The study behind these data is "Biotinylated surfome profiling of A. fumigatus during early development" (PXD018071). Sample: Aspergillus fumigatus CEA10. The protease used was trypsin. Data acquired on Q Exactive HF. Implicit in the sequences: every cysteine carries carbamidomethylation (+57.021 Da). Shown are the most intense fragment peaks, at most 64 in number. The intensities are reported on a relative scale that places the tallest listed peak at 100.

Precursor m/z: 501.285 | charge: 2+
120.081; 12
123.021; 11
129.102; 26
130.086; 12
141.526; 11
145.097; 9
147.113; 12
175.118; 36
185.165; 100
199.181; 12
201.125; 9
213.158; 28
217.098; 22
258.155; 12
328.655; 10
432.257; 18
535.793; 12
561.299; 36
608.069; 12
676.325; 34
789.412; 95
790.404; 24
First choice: VILDEKER - secure
PTMs: none; Calculated monoisotopic mass: 1000.5553 Da; From protein: 40S ribosomal protein S7 (CRP15, A0A8H4HU53); Location: 160-167; Taxon: Aspergillus fumigatus; Observed mass: 1000.555 Da; Order taken from the database: V1-I2, K6-E7
Peaks accounted for: 175.118 is y1 | 432.257 is y3 | 561.299 is y4 | 676.325 is y5 | 789.412 is y6 | 213.158 is b2 | 185.165 is a2